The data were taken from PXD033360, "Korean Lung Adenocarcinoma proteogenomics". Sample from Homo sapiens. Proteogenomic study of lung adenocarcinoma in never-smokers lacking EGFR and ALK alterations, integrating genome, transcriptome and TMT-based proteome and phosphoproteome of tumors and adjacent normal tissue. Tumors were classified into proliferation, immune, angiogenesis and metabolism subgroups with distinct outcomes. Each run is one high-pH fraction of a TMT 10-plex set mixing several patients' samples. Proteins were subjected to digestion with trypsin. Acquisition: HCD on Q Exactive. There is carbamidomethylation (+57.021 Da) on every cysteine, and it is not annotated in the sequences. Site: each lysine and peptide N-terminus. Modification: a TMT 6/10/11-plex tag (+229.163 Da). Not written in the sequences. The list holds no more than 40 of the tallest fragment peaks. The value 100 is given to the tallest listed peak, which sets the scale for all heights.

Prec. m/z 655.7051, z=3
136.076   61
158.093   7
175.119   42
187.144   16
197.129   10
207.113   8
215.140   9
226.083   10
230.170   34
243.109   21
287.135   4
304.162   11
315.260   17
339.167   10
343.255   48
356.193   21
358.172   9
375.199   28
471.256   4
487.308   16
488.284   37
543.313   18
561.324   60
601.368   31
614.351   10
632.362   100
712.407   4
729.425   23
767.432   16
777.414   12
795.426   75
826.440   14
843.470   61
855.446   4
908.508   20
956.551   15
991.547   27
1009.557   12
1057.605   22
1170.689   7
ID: LW(diox)AYLTINQLLAER (confidence 90%)
Chemical formula: C88[13C]4H146N21[15N]O25; Mass error: +0.0 ppm; Intensity explained: 95%; Bond coverage: 13 of 13; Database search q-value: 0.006; Protein: Inter-alpha-trypsin inhibitor heavy chain H2 (ITIH2, P19823); Protein positions: 583-596; Organism: Homo sapiens
Identified fragments: b3 = 632.362 | b4 = 795.426 | Y immonium = 136.076 | y7 = 843.470 | b2 = 561.324 | b1 = 343.255 | y1 = 175.119 | y4 = 488.284 | whole tag = 230.170 | y5 = 601.368 | y3 = 375.199 | b6-H2O = 991.547 | y6 = 729.425 | y9 = 1057.605 | INQ internal = 356.193 | NQ internal = 243.109 | b5 = 908.508 | b2-H2O = 543.313 | a1 = 315.260 | a4 = 767.432 | LT-CO internal = 187.144 | y8 = 956.551 | y7-NH3 = 826.440 | b6 = 1009.557 | b4-H2O = 777.414 | y2 = 304.162 | LT-H2O internal = 197.129 | b3-H2O = 614.351 | LT internal = 215.140 | y3-NH3 = 358.172 | y1-NH3 = 158.093 | y10 = 1170.689 | y2-NH3 = 287.135 | y6-NH3 = 712.407 | y4-NH3 = 471.256